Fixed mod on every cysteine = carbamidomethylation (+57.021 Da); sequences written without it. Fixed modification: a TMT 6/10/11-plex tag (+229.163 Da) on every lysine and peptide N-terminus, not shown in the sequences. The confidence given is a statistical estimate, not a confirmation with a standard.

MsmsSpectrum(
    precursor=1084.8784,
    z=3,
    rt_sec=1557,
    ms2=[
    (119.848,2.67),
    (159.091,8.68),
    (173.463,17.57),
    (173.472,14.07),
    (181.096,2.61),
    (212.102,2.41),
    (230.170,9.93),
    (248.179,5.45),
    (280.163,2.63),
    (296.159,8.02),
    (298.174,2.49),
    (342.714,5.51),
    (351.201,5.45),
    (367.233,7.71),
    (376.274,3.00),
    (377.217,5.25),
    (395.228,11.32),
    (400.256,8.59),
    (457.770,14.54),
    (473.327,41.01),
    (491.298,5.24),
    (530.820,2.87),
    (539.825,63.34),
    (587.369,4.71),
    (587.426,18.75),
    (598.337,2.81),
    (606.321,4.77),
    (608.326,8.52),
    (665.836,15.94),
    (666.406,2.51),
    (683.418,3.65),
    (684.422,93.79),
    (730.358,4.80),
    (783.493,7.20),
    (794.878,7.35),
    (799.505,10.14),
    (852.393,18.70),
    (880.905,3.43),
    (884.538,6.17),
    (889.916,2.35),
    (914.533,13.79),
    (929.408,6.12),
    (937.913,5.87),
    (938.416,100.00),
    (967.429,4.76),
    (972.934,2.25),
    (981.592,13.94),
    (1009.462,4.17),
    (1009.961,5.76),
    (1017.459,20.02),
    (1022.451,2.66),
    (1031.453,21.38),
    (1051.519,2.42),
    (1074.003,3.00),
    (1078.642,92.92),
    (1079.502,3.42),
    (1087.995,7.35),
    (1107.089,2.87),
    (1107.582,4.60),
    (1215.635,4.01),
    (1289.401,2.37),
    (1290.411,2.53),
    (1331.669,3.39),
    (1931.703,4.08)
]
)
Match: KPDDWDDEEDGDWIPPTVPNPK
Assignment confidence: near certain, 99%
Modified residues: only the fixed ones | Elemental formula: C138[13C]12H221N30[15N]3O47 | Precursor mass error: -3.0 ppm | Explained intensity: 82% | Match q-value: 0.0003 | Protein match: Calnexin-like protein (CTHT_0053590, G0SBH4) | Residues: 327-348 | Taxon: Chaetomium thermophilum | Stretches of unproven order: P2-D3, W5-D6
Fragment annotation: {"imm. W": 159.091, "int. PN": 212.102, "whole tag": 230.170, "int. PTV-H2O": 280.163, "int. PPT": 296.159, "int. PTV": 298.174, "y4++": 342.714, "y1+": 376.274, "int. PPTV": 395.228, "b3++": 400.256, "b4++": 457.770, "y2+": 473.327, "y7++": 491.298, "y8-H2O++": 530.820, "y8++": 539.825, "y3+": 587.369, "b1+": 587.426, "int. PPTVPN": 606.321, "b6++": 608.326, "b7++": 665.836, "y4+": 684.422, "b8++": 730.358, "y5+": 783.493, "b9++": 794.878, "b3+": 799.505, "b10++": 852.393, "b11++": 880.905, "y6+": 884.538, "b4+": 914.533, "b12-H2O++": 929.408, "b12++": 938.416, "y7+": 981.592, "b13-H2O++": 1022.451, "b13++": 1031.453, "y8+": 1078.642, "b14++": 1087.995, "b6+": 1215.635}

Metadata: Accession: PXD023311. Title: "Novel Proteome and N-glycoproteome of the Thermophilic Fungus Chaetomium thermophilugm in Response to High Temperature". The sample under study is from Thermochaetoides thermophila. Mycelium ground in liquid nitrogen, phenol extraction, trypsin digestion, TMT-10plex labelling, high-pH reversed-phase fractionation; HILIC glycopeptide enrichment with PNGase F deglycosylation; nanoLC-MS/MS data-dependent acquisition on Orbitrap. Enzyme used for proteolysis: trypsin. Instrument: Q Exactive Plus, HCD.